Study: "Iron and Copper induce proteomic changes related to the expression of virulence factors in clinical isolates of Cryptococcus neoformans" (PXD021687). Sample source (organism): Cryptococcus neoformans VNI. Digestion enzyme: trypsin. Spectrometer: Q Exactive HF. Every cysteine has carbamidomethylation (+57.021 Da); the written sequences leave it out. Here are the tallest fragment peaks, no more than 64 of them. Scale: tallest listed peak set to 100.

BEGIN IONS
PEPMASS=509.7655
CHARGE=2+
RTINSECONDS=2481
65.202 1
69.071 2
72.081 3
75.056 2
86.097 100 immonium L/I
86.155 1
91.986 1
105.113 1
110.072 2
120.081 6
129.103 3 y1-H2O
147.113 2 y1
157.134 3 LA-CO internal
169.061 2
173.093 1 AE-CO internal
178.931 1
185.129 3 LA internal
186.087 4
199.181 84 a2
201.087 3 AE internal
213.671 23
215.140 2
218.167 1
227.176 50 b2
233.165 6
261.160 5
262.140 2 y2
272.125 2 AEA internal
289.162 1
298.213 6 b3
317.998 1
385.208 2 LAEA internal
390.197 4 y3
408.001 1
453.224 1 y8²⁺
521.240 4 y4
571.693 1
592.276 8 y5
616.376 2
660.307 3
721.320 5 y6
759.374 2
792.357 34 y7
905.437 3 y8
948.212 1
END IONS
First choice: ILAEAMQDK [99%]
Mods: none | Elemental formula: C43H75N11O15S | Backbone bonds with an ion: 8 of 8 | Source protein: Aspartate aminotransferase (CNAG_06088, J9W2G0) | Position in protein: 85-93 | Organism: Cryptococcus neoformans | Neutral mass: 1017.516 Da | Order taken from the database: none